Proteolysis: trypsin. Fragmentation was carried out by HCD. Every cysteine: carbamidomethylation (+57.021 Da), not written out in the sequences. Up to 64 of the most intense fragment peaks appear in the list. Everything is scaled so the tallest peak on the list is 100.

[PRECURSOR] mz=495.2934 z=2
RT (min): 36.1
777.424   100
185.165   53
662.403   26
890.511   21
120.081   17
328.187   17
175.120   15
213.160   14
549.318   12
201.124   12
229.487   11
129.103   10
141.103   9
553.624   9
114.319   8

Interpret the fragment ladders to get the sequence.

Precursor: m/z 495.2934; charge: 2+; neutral mass: 988.572 Da.

y ions read from the C-terminal end; the starting point is water plus a proton (19.018):
y1 175.120: +156.102 = R
y 549.318: +374.198 = residues not identified by this step
y 662.403: +113.085 = L/I
y 777.424: +115.021 = D
y 890.511: +113.087 = L/I
End of the y ladder to MH+: 99.07 = V

Reading from the N-terminal end, the b series starts at a proton (1.007):
b2 213.160: +212.153 = tentatively L/I + V, order unknown
b3 328.187: +115.027 = D

The steps fix VLDL{374.198}R, where a mass stands for residues that they leave open. I and L are not distinguished.

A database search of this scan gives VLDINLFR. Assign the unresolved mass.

374.198: NLF, 374.195 by calculation
Whole peptide: calculated 988.571 Da, measured 988.572.

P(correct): 99%
Fragment ions:
175.120	y_1 +R
549.318	y_4 +NLF
662.403	y_5 +I
777.424	y_6 +D
890.511	y_7 +L
213.160	b_2 +VL
328.187	b_3 +D
185.165	a_2
120.081	imm F